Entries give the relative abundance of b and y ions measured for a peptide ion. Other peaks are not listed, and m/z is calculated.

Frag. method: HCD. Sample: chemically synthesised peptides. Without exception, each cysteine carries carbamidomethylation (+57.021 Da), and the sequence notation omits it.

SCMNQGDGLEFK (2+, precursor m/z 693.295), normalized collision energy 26
147.113 15 y1
248.070 100 b2
294.181 32 y2
379.110 16 b3
423.224 16 y3
493.153 14 b4
569.763 10 y10++
593.329 25 y5
621.212 17 b5
649.779 12 y11++
708.356 15 y6
765.378 80 y7
893.436 26 y8
1007.479 78 y9
1092.408 3 b10
1138.520 77 y10

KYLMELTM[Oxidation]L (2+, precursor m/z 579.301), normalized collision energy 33
132.102 36 y1
279.137 100 y2
292.166 17 b2
333.170 2 b5++
380.185 39 y3
405.250 32 b3
440.236 6 b7++
493.269 7 y4
513.754 5 b8++
536.290 36 b4
665.333 89 b5
778.417 55 b6
879.464 49 b7
1026.500 15 b8

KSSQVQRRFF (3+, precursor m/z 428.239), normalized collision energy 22
166.086 1 y1
534.291 17 y8++
577.807 100 y9++

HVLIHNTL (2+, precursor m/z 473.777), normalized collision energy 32
132.102 18 y1
233.150 18 y2
237.135 77 b2
300.684 83 b5++
350.219 44 b3
357.706 100 b6++
408.230 27 b7++
463.303 84 b4
484.251 25 y4
597.336 9 y5
600.362 35 b5
710.420 10 y6
714.405 5 b6
809.488 6 y7

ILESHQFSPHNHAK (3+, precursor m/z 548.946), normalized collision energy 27
147.113 5 y1
218.150 5 y2
227.175 29 b2
303.659 2 y5++
352.185 9 y6++
354.687 2 b6++
355.209 4 y3
356.218 4 b3
395.701 2 y7++
469.252 6 y4
471.738 2 b8++
533.265 3 y9++
580.309 2 b5
601.794 17 y10++
606.311 4 y5
645.310 31 y11++
645.815 25 b11++
703.363 19 y6
708.367 2 b6
709.832 100 y12++
714.344 4 b12++
749.863 6 b13++
766.374 61 y13++
790.395 7 y7
937.464 8 y8
942.468 3 b8
1065.522 5 y9

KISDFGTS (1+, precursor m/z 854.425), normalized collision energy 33
207.098 15 y2
242.186 23 b2
264.119 6 y3
329.218 34 b3
411.187 13 y4
444.245 100 b4
591.314 53 b5
613.246 15 y6
648.335 26 b6
726.330 7 y7
749.383 46 b7

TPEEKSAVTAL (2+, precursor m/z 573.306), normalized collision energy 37
132.102 100 y1
199.108 44 b2
203.139 92 y2
304.187 13 y3
328.150 13 b3
372.182 6 b7++
421.716 20 b8++
457.193 15 b4
472.240 12 b9++
585.288 19 b5
672.320 9 b6
743.357 30 b7
818.462 7 y8
842.425 30 b8
943.473 14 b9
947.504 7 y9
1014.510 6 b10

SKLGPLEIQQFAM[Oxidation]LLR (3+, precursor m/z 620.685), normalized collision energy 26
175.119 17 y1
216.134 24 b2
242.150 11 b5++
288.203 9 y2
310.183 9 y5++
329.218 9 b3
363.213 7 b7++
383.718 17 y6++
386.240 7 b4
401.287 15 y3
419.755 6 b8++
447.747 2 y7++
483.785 14 b9++
511.776 9 y8++
547.814 15 b10++
548.323 44 y4
568.318 10 y9++
596.377 13 b6
619.360 88 y5
621.348 28 b11++
656.867 3 b12++
725.419 72 b7
730.384 2 b13++
737.908 9 y12++
766.428 100 y6
822.961 9 y14++
838.503 38 b8
894.487 78 y7
966.562 22 b9
1022.545 21 y8
1094.620 14 b10
1135.629 2 y9

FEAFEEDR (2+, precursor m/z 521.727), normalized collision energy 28
175.119 6 y1
277.118 47 b2
290.146 5 y2
348.155 18 b3
419.188 7 y3
548.231 18 y4
695.299 29 y5
766.337 100 y6
895.379 16 y7

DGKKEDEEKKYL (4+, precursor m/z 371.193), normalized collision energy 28
132.102 17 y1
173.056 3 b2
215.126 1 b4++
276.181 3 y4++
279.648 9 b5++
295.165 6 y2
301.151 2 b3
337.161 11 b6++
340.703 12 y5++
394.540 3 y9+++
396.535 8 b10+++
401.682 6 b7++
405.224 5 y6++
423.260 8 y3
429.246 2 b4
437.238 6 y10+++
450.889 42 b11+++
456.245 100 y11+++
462.737 8 y7++
466.204 2 b8++
527.259 5 y8++
530.251 3 b9++
551.355 3 y4
558.288 8 b5
591.306 14 y9++
594.299 8 b10++
673.315 3 b6
802.358 2 b7
931.400 1 b8